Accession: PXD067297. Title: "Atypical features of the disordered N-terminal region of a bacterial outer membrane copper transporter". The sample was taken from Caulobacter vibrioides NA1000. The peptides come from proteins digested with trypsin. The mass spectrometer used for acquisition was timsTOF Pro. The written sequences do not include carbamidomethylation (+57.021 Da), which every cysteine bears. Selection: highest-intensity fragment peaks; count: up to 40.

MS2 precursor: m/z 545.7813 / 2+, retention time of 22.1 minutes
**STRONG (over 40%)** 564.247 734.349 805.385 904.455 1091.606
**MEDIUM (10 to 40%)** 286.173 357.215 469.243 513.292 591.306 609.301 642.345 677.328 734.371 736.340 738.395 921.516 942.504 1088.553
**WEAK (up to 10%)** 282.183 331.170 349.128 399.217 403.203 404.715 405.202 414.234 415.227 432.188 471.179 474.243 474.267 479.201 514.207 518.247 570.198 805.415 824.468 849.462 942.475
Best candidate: SVVAGIAEGCK (very strong)
PTMs: only the fixed ones
Chemical formula: C45H79N13O16S
Precursor mass error: -0.7 ppm
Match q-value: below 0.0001
Protein match: Phosphoribosylformylglycinamidine cyclo-ligase (purM, A0A0H3C924)
Measured neutral mass: 1089.548 Da
Stretches of unproven order: S1-V2, A7-K11
Assigned peaks:
- y(8), 805.385
- y(7), 734.349
- y(9), 904.455
- y(5), 564.247
- b(3), 286.173
- y(6), 677.328
- b(4), 357.215
- b(5), 414.234
- y(8)^2+, 403.203